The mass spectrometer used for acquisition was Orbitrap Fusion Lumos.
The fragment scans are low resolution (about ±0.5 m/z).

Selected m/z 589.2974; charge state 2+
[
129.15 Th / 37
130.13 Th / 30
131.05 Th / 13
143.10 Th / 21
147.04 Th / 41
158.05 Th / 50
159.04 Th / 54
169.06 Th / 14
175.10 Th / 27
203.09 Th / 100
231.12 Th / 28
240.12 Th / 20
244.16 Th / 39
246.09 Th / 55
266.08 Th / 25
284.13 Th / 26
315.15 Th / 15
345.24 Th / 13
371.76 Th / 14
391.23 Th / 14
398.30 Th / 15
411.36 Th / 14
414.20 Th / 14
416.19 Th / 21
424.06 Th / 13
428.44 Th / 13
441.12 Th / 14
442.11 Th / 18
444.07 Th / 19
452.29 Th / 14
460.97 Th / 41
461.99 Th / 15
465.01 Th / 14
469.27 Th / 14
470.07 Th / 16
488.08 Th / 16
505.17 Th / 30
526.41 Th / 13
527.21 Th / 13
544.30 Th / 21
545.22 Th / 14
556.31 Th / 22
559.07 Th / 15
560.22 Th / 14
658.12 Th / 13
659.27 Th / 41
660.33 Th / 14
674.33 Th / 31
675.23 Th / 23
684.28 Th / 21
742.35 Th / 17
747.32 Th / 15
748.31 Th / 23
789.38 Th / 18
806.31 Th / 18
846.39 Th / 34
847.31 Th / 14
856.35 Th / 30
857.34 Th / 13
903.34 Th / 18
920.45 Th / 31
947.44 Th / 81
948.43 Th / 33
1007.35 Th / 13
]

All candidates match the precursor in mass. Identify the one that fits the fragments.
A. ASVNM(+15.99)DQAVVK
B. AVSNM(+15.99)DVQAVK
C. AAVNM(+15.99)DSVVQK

Choice A (ASVNM(+15.99)DQAVVK). Series b and y, matched ions: 11 for A, 9 for B and 6 for C.

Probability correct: 99%
Marked peaks:
y1 +K 147.04
y2 +V 246.09
y3 +V 345.24
y4 +A 416.19
y5 +Q 544.30
y6 +D 659.27
y7 +M(+15.99) 806.31
y8 +N 920.45
y8^2+ 460.97
b2 +AS 159.04
y4-H2O 398.30
y5-NH3 527.21
y8-NH3 903.34
b3-H2O 240.12
y6 isotope 660.33